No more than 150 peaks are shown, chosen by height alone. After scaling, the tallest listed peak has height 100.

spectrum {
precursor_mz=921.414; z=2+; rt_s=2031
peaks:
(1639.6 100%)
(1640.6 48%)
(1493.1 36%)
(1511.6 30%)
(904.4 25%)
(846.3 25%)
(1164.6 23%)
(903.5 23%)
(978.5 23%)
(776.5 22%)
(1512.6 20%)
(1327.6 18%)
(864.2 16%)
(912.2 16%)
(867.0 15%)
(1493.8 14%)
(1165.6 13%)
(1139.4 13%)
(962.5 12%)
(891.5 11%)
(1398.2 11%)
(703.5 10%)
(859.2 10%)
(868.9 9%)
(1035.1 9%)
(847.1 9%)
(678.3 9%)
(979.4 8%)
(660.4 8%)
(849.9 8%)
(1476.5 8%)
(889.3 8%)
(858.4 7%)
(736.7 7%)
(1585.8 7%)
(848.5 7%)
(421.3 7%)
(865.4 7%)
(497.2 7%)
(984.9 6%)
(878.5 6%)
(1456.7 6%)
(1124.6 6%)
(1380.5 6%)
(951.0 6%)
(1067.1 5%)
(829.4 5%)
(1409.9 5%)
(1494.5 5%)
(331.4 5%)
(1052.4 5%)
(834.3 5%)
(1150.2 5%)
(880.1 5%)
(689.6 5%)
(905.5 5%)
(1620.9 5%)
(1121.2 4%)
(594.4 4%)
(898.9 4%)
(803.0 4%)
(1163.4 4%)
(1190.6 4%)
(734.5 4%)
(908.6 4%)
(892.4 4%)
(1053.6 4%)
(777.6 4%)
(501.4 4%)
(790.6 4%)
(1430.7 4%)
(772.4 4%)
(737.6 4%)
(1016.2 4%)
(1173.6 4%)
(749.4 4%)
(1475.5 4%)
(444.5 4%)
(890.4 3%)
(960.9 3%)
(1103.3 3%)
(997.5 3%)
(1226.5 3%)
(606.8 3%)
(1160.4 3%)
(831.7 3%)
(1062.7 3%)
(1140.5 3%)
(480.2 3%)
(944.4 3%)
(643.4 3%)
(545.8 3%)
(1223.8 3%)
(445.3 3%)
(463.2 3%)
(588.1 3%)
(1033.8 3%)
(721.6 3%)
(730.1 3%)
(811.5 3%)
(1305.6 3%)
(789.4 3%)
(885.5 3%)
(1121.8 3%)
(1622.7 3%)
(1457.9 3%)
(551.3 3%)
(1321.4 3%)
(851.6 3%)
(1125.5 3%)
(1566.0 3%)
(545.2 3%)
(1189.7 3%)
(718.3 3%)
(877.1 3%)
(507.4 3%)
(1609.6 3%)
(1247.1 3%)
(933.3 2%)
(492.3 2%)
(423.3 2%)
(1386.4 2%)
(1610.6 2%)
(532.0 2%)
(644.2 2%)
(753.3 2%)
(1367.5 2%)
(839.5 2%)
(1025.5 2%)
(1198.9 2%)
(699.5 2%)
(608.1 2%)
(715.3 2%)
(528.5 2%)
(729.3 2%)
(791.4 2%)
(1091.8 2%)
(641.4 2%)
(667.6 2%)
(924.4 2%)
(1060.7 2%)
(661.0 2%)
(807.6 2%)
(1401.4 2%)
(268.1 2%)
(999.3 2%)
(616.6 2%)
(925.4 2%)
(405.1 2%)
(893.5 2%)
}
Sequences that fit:
* EQQEYWSTSSGDLKPS (prob. 99%)
Chemical formula: C79H116N20O31
Calculated monoisotopic mass: 1840.8115 Da
Matched intensity: 46%
Bond coverage: 11 of 15
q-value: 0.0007
Specificity: one end was not made by the enzyme
What each peak is: y7 at 703.5, y9 +TS at 891.5, y10 +S at 978.5, y11 +W at 1164.6, y12 +Y at 1327.6, y13 +E at 1456.7, b5 at 678.3, b6 +W at 864.2, b8 +ST at 1052.4, b9 +S at 1139.4, b10 +S at 1226.5, b13 +GDL at 1511.6, b14 +K at 1639.6, b15++ +P at 868.9, y8-H2O at 772.4, b4-H2O at 497.2, b5-H2O at 660.4, b6-H2O at 846.3, b7-H2O at 933.3, b12-H2O at 1380.5, b13-H2O at 1493.8, b14-NH3 at 1622.7, p-H2O++ at 912.2, b6-H2O M+1 at 847.1, b6 M+1 at 865.4, y9 M+1 at 892.4, y10 M+1 at 979.4, b9 M+1 at 1140.5, y11 M+1 at 1165.6, b13 M+1 at 1512.6, b14 M+1 at 1640.6

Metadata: In terms of species, the sample is from Verticillium longisporum. Experimental condition: strain: Vl43; material: culture supernatant (exoproteome); medium: simulated xylem medium; time: 4 days in test medium after 4 days pre-culture. Digested with trypsin. For these measurements the instrument was LTQ Orbitrap Velos and fragmentation was done by CID. MS2 resolution: low (0.5 m/z tolerance).